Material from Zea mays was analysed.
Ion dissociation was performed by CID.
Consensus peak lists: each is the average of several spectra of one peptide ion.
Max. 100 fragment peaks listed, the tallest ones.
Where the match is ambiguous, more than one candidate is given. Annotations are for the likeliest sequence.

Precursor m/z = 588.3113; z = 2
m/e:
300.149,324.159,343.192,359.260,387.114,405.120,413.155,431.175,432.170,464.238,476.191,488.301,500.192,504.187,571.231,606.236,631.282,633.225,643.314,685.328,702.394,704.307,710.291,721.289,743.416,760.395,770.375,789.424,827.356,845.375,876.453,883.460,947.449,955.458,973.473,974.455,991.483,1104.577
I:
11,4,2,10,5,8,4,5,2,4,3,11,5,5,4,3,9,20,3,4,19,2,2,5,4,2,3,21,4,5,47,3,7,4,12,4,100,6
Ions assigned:
- 300.15: b3
- 359.26: y3
- 405.12: DSSD internal
- 431.18: SDVE internal
- 488.30: y4
- 571.23: b6-H2O
- 702.39: y6
- 789.42: y7
- 876.45: y8
- 973.47: y9-H2O
- 974.46: y9-NH3
- 991.48: y9
Top hit: ALDSSDVELVK
P(correct): 99%
Modifications: none; Molecular formula: C50H86N12O20; Monoisotopic mass: 1174.6081 Da; Cleavages seen: 6 of 10